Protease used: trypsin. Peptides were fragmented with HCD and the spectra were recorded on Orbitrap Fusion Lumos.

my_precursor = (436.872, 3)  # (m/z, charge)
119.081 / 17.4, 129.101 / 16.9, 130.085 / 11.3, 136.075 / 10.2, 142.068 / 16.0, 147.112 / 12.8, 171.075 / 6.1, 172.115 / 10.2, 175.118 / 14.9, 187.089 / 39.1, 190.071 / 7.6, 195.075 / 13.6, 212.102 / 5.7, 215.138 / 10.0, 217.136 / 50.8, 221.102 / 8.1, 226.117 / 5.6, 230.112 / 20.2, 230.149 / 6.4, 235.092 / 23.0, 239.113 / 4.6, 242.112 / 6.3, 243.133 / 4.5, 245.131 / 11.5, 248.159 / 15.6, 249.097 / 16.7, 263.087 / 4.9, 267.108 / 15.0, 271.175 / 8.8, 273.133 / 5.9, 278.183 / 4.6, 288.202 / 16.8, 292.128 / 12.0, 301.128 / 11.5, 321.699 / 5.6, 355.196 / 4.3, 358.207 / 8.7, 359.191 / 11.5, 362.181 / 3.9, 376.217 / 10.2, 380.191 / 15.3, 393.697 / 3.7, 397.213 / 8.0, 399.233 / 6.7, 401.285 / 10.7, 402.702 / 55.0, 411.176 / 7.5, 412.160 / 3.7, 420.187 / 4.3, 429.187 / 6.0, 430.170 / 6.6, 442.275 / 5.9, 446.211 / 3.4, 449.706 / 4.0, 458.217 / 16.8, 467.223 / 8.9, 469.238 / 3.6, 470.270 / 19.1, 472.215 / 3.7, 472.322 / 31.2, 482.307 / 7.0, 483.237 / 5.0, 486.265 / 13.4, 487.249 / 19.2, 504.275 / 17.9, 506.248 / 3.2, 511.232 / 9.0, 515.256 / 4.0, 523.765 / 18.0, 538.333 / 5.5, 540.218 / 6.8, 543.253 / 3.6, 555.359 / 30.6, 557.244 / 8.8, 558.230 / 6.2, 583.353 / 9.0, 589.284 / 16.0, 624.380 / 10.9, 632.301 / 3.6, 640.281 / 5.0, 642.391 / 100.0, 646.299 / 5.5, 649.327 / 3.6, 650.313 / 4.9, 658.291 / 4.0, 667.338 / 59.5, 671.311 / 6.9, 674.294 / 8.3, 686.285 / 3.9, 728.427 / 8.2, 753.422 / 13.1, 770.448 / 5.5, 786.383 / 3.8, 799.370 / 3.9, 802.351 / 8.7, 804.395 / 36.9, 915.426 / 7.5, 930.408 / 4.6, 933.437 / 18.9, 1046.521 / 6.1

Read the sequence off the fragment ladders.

The precursor's neutral mass is 1307.594 Da, given m/z 436.872 and charge 3+.

Here is the y series, read from the C-terminus and starting from water plus a proton (19.018):
y1 147.112: +128.094 = K
y2 248.159: +101.047 = T
y3 376.217: +128.058 = Q
y4 504.275: +128.058 = Q
y5 667.338: +163.063 = Y
y6 804.395: +137.057 = H
y7 933.437: +129.042 = E
y8 1046.521: +113.084 = L/I
Final y -> MH+: 262.08 = perhaps D + F, or D + M(+15.99), or M + M (order unknown)

Together the steps give (262.08 Da)LEHYQQTK, with each open stretch written as its mass. L stands for leucine or isoleucine, which have the same mass.

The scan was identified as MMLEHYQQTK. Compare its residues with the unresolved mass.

- MM: calculated 262.081, observed 262.08
Calculated mass 1307.600 Da; observed 1307.594 Da.

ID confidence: high
Annotation: y1 (147.112) | y2 (248.159) | y3 (376.217) | y4 (504.275) | y5 (667.338) | y6 (804.395) | y6^2 (402.702) | y7 (933.437) | y7^2 (467.223) | y8 (1046.521) | y8^2 (523.765) | y9^2 (589.284) | b2 (263.087) | y1-18 (129.101) | y1-17 (130.085) | y2-18 (230.149) | y3-18 (358.207) | y3-17 (359.191) | y4-18 (486.265) | y4-17 (487.249) | y5-18 (649.327) | y5-17 (650.313) | y6-18 (786.383) | y6-18^2 (393.697) | y7-18 (915.426) | y7-18^2 (458.217) | y8-17^2 (515.256) | a2 (235.092) | LEH-18 internal (362.181) | LEH internal (380.191) | EHY-18 internal (412.160) | YQQ internal (420.187) | HYQ internal (429.187) | EHY internal (430.170) | MLEH internal (511.232) | LEHY internal (543.253) | HYQQ internal (557.244) | EHYQ internal (558.230) | Imm-Y (136.075)